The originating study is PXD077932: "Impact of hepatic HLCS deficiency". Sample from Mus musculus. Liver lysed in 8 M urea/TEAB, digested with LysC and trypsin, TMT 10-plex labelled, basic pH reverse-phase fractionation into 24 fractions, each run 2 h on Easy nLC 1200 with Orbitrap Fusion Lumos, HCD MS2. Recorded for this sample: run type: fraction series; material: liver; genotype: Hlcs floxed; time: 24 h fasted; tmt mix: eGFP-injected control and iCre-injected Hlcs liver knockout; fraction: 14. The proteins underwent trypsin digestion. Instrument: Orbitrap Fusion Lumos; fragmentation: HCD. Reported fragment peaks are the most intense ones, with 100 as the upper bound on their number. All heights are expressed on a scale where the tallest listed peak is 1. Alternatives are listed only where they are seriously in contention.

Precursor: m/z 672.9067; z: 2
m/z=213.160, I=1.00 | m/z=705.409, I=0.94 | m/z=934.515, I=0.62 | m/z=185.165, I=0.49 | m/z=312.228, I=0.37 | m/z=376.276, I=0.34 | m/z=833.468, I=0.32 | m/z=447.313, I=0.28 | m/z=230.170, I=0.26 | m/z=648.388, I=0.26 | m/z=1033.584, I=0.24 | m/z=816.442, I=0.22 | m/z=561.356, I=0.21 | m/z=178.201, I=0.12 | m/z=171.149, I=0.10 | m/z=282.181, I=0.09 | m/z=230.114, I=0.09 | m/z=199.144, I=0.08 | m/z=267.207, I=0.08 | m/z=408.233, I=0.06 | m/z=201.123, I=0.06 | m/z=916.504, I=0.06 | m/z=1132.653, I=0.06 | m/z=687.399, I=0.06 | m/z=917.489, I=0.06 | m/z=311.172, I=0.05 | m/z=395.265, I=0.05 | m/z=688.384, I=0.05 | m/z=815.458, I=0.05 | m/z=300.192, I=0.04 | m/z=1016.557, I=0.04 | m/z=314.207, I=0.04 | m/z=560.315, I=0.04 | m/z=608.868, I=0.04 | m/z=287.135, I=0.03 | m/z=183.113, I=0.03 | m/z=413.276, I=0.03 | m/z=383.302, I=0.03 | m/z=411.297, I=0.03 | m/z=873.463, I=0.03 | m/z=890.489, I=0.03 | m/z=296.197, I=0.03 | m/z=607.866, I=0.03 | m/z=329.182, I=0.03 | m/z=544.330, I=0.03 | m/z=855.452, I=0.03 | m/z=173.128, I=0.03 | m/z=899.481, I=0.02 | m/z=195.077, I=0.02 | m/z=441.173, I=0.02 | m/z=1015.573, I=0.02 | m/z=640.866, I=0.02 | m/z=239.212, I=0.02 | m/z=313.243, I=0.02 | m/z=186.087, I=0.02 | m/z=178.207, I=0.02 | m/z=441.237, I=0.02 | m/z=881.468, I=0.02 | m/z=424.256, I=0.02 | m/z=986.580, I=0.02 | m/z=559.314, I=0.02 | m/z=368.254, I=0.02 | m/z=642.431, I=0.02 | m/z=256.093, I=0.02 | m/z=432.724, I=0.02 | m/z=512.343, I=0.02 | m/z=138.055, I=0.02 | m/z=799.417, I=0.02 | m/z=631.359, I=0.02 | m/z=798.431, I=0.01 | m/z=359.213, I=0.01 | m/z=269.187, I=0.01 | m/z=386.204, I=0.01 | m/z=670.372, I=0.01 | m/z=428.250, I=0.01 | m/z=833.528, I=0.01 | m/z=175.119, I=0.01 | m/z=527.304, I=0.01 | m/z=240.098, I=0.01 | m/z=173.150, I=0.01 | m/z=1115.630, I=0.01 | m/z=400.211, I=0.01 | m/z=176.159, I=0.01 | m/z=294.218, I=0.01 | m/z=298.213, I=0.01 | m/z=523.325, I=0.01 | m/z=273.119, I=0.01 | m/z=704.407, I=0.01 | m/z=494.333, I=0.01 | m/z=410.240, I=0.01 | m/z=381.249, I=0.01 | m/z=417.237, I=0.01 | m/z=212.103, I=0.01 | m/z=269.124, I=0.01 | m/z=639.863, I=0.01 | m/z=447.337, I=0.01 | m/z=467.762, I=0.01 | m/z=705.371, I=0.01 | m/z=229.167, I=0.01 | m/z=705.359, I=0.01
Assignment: VLVVTQGSNAK(tmt) - 0.99
PTMs: a TMT 6/10/11-plex tag on K11 | Chemical formula: C56[13C]4H106N15[15N]O18 | Explained intensity: 87% | Bonds covered: 9 of 10 | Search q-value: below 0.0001 | Source protein: Complement C3 (C3, P01027) | Residues: 388-398 | Precursor neutral mass: 1343.799 Da
Assignments:
- y1, 376.276
- y2, 447.313
- y3, 561.356
- y4, 648.388
- y5, 705.409
- y6, 833.468
- y6^2, 417.237
- y7, 934.515
- y7^2, 467.762
- y8, 1033.584
- y9, 1132.653
- b2, 213.160
- b3, 312.228
- b4, 411.297
- b5, 512.343
- y3-NH3, 544.330
- y4-NH3, 631.359
- y5-H2O, 687.399
- y5-NH3, 688.384
- y6-H2O, 815.458
- y6-NH3, 816.442
- y6-H2O^2, 408.233
- y7-H2O, 916.504
- y7-NH3, 917.489
- y8-H2O, 1015.573
- y8-NH3, 1016.557
- y9-NH3, 1115.630
- b3-H2O, 294.218
- b5-H2O, 494.333
- b9-NH3, 881.468
- a2, 185.165
- a4, 383.302
- int(VV-CO), 171.149
- int(VT-CO), 173.128
- int(VT-H2O), 183.113
- int(QG), 186.087
- int(VV), 199.144
- int(VT), 201.123
- int(TQ-H2O), 212.103
- int(TQ), 230.114
- int(TQG-H2O), 269.124
- int(QGS), 273.119
- int(VVT-H2O), 282.181
- int(TQG), 287.135
- int(VVT), 300.192
- int(VTQ-H2O), 311.172
- int(VTQ), 329.182
- int(VTQG), 386.204
- int(LVVT), 413.276
- int(VVTQ), 428.250
- intact tag, 230.170